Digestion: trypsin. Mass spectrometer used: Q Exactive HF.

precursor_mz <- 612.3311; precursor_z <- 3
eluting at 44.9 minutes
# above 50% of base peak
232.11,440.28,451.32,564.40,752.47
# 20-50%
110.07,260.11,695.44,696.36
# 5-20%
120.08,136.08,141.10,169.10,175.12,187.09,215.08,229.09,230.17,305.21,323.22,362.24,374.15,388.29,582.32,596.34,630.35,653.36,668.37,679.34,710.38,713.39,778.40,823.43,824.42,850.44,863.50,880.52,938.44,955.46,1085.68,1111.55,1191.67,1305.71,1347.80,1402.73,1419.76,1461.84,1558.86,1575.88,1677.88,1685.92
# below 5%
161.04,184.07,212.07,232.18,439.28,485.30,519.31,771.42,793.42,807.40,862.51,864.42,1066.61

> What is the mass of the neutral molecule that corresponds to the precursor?
1833.971 Da, where the mass equals 3 times (m/z − 1.00728).

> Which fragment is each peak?
451.32 [y1 +K[TMTpro]] | 564.40 [y2 +L] | 695.44 [y3 +M] | 752.47 [y4 +G] | 880.52 [y5 +Q] | 955.46 [b5] | 863.50 [y5-NH3] | 938.44 [b5-NH3] | 136.08 [immonium Y] | 305.21 [cleaved tag]

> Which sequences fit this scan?
- [TMTpro]-C[Carbamidomethyl]VNNYQGMLK[TMTpro] (prob. 0.99)

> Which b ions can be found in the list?
b5.